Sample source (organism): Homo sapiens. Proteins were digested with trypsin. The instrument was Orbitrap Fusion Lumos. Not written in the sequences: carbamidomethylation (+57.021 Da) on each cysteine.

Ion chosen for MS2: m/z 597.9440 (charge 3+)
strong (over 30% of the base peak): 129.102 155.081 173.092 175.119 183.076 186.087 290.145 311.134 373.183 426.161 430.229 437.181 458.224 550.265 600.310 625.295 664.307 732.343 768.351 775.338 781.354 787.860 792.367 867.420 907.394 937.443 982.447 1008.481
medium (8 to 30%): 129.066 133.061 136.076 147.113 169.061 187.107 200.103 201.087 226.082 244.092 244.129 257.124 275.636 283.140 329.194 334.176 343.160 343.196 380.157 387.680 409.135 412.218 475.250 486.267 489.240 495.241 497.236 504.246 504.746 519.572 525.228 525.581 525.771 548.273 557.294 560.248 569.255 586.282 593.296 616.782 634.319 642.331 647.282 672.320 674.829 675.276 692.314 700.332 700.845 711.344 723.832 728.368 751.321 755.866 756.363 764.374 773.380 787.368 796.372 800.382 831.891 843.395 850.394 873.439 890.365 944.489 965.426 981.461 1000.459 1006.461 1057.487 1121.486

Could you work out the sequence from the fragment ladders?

Precursor m/z 597.9440 at 3+ works out to 1790.810 Da neutral mass.

Beginning at water plus a proton (19.018), read the y ions from the C-terminus:
y1 175.119: +156.101 = R
y2 290.145: +115.026 = D
y3 437.181: +147.036 = M(+15.99)
y4 550.265: +113.084 = L/I
y5 664.307: +114.042 = N
y6 792.367: +128.060 = Q
y7 907.394: +115.027 = D
y8 1006.461: +99.067 = V
y9 1121.486: +115.025 = D
Last y ion to whole peptide (MH+): 670.33 = a gap, left open

b ladder from the N-terminus, baseline proton = 1.007:
b2 201.087: +200.080 = a gap that may be A + E (this step gives no order)
b? 1000.459: +799.372 = a gap, left open

b 201.087 plus y 1121.486 differs from the neutral mass plus two protons by 470.25 = a gap, left open

Partial sequence: <200.080><470.25>DVDQNLM(ox)DR. Each L may be isoleucine.

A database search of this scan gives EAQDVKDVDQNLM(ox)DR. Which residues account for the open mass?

200.080 Da is EA, whose residues add up to 200.080.
470.25 Da is QDVK, whose residues add up to 470.249.
Whole peptide: calculated 1790.810 Da, measured 1790.810.

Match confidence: high
Interpreted peaks: 664.307 is y5, 437.181 is y3, 426.161 is b4-H2O, 550.265 is y4, 311.134 is b3-H2O, 183.076 is b2-H2O, 768.351 is b7-H2O, 458.224 is int DVKD, 625.295 is y10^2, 173.092 is a2, 732.343 is y12^2, 982.447 is b9-H2O, 175.119 is y1, 792.367 is y6, 907.394 is y7, 775.338 is y6-NH3, 600.310 is y5-CH4SO, 787.860 is y13-NH3^2, 867.420 is b8-H2O, 290.145 is y2, 373.183 is y3-CH4SO, 674.829 is y11^2, 244.092 is int QD, 723.832 is y12-NH3^2, 486.267 is y4-CH4SO, 1121.486 is y9, 525.228 is b5-H2O, 796.372 is y13^2, 616.782 is y10-NH3^2, 201.087 is b2, 200.103 is int AQ, 728.368 is y6-CH4SO, 787.368 is y13-H2O^2, 647.282 is y5-NH3, 890.365 is y7-NH3, 387.680 is y6-H2O^2, 593.296 is y10-CH4SO^2, 843.395 is y7-CH4SO, 1006.461 is y8, 1000.459 is b9, 343.196 is int DVK, 275.636 is y4^2, 831.891 is y14^2, 764.374 is y13-CH4SO^2, 1057.487 is y9-CH4SO, 343.160 is int QDV, 244.129 is int KD